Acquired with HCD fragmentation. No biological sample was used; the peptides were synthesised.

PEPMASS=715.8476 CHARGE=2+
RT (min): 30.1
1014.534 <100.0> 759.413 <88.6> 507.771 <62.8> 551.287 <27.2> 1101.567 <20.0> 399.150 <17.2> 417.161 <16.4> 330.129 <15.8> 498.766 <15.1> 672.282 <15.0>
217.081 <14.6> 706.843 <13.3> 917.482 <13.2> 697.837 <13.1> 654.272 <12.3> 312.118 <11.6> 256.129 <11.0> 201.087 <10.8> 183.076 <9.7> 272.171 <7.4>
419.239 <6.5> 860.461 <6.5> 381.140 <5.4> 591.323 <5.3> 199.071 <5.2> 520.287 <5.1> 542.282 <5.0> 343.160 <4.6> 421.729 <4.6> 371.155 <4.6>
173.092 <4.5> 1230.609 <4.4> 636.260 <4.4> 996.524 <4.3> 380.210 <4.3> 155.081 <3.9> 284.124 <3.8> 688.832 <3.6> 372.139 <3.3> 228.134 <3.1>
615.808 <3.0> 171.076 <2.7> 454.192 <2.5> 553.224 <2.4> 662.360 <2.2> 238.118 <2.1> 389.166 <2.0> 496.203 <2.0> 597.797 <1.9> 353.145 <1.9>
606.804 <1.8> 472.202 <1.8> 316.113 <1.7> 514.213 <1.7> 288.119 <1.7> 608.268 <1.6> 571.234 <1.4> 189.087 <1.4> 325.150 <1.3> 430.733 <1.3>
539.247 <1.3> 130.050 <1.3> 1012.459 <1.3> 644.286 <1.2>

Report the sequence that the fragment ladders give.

The precursor ion (m/z 715.8476, charge 2+) has a neutral mass of 1429.681 Da.

The y series goes from the C-terminus, and its starting value is water plus a proton (19.018):
y2 272.171: +253.153 = a mass that would fit P + R
y3 419.239: +147.068 = F
y4 520.287: +101.048 = T
y5 591.323: +71.036 = A
y6 662.360: +71.037 = A
y7 759.413: +97.053 = P
y8 860.461: +101.048 = T
y9 917.482: +57.021 = G
y10 1014.534: +97.052 = P
y11 1101.567: +87.033 = S
y12 1230.609: +129.042 = E
Gap between the last y ion and the whole peptide (MH+): 200.08 = a mass that would fit A + E

The b series goes from the N-terminus, and its starting value is a proton (1.007):
b2 201.087: +200.080 = a mass that would fit A + E
b3 330.129: +129.042 = E
b4 417.161: +87.032 = S
b5 514.213: +97.052 = P
b6 571.234: +57.021 = G
b7 672.282: +101.048 = T
b ion 1012.459: +340.177 = a gap, not read here
Last b -> MH+ - H2O (whole peptide): 400.22 = a gap, not read here

Reading, N- to C-terminus: (200.080 Da)ESPGTPAATF(253.153 Da) (unresolved stretches are given as masses).

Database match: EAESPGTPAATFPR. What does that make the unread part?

- EA: calculated 200.080, observed 200.080
- PR: calculated 253.154, observed 253.153
Whole peptide: calculated 1429.684 Da, measured 1429.681.

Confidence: firm, 99%
Peak labels: y10 1014.53, y7 759.41, y10^2 507.77, y11^2 551.29, y11 1101.57, b4-H2O 399.15, b4 417.16, b3 330.13, y10-H2O^2 498.77, b7 672.28, ES internal 217.08, parent-H2O^2 706.84, y9 917.48, b7-H2O 654.27, b3-H2O 312.12, PGT internal 256.13, b2 201.09, b2-H2O 183.08, y2 272.17, y3 419.24, y8 860.46, y5 591.32, ES-H2O internal 199.07, y4 520.29, y11-H2O^2 542.28, SPGT internal 343.16, y8-H2O^2 421.73, ESPG internal 371.16, a2 173.09, y12 1230.61, y10-H2O 996.52, y7^2 380.21, PG internal 155.08, y12^2 615.81, b6-H2O 553.22, y6 662.36, PGT-H2O internal 238.12, a4 389.17, b5-H2O 496.20, y12-H2O^2 606.80, b5 514.21, AES internal 288.12, b6 571.23, ES-CO internal 189.09, y8^2 430.73, b11 1012.46, a7 644.29